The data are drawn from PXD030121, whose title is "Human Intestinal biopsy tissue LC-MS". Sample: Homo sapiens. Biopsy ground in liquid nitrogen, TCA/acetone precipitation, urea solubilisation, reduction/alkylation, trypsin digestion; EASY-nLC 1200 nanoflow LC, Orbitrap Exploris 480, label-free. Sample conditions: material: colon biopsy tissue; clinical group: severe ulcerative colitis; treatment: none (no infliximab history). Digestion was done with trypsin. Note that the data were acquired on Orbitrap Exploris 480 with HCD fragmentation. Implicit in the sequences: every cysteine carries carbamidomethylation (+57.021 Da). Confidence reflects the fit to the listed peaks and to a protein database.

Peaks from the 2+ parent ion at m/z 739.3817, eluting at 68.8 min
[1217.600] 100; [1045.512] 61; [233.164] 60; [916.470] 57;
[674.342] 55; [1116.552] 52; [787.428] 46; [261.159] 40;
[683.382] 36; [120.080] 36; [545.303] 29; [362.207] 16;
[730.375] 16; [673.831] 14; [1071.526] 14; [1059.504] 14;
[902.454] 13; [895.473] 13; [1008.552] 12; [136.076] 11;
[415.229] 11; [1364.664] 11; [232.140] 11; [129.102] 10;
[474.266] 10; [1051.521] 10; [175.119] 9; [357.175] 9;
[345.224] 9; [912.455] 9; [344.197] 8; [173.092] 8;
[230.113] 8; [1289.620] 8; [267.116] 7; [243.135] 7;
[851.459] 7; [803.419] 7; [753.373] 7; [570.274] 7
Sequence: IFTAEELEAEIGR
Confidence in the match: almost certain
Mods: none; Molecular formula: C65H104N16O23; Calculated monoisotopic mass: 1476.7460 Da; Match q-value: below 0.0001; From protein: Heat shock 70 kDa protein 13 (HSPA13, P48723); Protein's organism: Homo sapiens; Observed mass: 1476.749 Da; Stretches of unproven order: none
Ions assigned:
imm F 120.08
int. TA 173.09
y1 175.12
y2 232.14
a2 233.16
int. EL 243.14
b2 261.16
b3-H2O 344.20
y3 345.22
b3 362.21
b4-H2O 415.23
y4 474.27
y5 545.30
y12-H2O++ 673.83
y6 674.34
precursor-H2O++ 730.38
y7 787.43
y8 916.47
y9 1045.51
y10 1116.55
y11 1217.60
y12 1364.66